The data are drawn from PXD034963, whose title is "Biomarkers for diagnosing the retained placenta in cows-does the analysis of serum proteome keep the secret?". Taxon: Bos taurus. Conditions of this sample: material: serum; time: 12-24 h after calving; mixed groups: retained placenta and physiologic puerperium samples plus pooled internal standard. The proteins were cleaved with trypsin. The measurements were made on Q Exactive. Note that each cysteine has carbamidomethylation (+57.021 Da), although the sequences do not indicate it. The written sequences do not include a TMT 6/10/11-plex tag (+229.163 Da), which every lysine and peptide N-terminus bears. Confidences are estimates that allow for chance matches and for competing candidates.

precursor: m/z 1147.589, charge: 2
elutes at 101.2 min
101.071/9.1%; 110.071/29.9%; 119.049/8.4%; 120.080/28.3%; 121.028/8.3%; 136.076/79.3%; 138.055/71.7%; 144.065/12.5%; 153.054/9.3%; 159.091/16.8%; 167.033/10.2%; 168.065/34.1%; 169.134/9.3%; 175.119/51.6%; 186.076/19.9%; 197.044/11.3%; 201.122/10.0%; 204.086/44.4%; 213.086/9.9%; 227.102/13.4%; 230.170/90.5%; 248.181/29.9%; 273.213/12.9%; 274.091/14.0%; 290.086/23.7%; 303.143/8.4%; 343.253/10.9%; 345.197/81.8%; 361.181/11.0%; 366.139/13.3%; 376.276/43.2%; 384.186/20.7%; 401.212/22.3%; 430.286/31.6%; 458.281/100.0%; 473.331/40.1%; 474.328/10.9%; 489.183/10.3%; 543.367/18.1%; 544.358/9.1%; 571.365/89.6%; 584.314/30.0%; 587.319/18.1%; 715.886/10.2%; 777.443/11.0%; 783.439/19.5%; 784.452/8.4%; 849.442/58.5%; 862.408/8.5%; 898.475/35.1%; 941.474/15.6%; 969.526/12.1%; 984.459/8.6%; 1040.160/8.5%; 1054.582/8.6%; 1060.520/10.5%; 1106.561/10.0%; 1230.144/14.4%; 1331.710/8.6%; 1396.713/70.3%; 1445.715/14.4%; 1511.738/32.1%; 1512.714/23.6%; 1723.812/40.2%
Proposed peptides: {"DLLPDN(+0.98)GVYIDSFTLPER": "almost certain, 99%"}
PTMs: deamidation on N6 | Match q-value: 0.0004 | Measured neutral mass: 2293.163 Da | Order not shown by the fragments: P4-D5, G7-V8, Y9-D11, S12-L15, P16-E17
Fragment matches:
458.281 → b2
230.170 → intact tag
571.365 → b3
345.197 → b1
136.076 → imm Y
1396.713 → y12
849.442 → y7
175.119 → y1
1723.812 → y15
898.475 → b6
1511.738 → y13
430.286 → a2
120.080 → imm F
401.212 → y3
384.186 → y3-NH3
783.439 → b5
543.367 → a3
1445.715 → b11
227.102 → internal PE
1060.520 → y9-NH3
213.086 → internal PD
1054.582 → b8
862.408 → y15++